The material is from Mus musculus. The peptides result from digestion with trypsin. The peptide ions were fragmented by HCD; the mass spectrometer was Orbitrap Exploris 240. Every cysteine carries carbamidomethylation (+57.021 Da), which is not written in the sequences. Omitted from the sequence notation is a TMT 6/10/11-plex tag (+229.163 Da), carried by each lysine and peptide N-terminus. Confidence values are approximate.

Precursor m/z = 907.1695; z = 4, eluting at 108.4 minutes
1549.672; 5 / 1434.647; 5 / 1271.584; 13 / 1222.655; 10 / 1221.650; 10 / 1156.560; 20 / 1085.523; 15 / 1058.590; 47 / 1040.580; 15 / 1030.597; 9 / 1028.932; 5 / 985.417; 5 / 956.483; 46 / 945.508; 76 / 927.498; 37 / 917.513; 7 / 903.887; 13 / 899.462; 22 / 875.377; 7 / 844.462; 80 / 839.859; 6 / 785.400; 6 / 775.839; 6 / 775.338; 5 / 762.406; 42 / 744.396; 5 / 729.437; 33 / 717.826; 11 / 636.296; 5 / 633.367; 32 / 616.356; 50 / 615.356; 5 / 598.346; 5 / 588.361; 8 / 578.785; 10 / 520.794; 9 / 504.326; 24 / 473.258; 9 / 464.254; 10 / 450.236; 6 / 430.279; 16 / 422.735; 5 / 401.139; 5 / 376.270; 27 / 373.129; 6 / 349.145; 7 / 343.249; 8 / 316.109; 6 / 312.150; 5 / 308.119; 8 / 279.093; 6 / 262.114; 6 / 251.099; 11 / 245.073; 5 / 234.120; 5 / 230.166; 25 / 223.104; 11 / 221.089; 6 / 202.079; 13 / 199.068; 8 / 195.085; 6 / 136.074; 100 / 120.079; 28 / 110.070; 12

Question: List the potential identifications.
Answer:
  LSWIDTLYSNFSYGAEDYDAEGHEEQK - high, 99%

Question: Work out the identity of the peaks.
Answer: 110.070: immonium H, 120.079: immonium F, 136.074: immonium Y, 195.085: GH internal, 202.079: SN internal, 221.089: YG internal, 223.104: YS-CO internal, 230.166: cleaved tag, 234.120: NF-CO internal, 245.073: ED internal, 251.099: YS internal, 262.114: NF internal, 279.093: DY internal, 308.119: SYG internal, 316.109: AED internal, 343.249: b1, 349.145: SNF internal, 373.129: GAED internal, 376.270: y1, 430.279: b2, 450.236: y5 2+, 504.326: y2, 578.785: y8 2+, 588.361: a3, 598.346: b3-H2O, 615.356: y3-H2O, 616.356: b3, 633.367: y3, 636.296: y9 2+, 717.826: y10 2+, 729.437: b4, 744.396: y4-H2O, 762.406: y4, 775.338: y11 2+, 775.839: y11 2+ 13C, 839.859: y12 2+, 844.462: b5, 875.377: y13 2+, 899.462: y5, 903.887: y14 2+, 917.513: a6, 927.498: b6-H2O, 945.508: b6, 956.483: y6, 985.417: y15 2+, 1028.932: y16 2+, 1030.597: a7, 1040.580: b7-H2O, 1058.590: b7, 1085.523: y7, 1156.560: y8, 1221.650: b8, 1222.655: b8 13C, 1271.584: y9, 1434.647: y10, 1549.672: y11

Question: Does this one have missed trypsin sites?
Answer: Count: 0.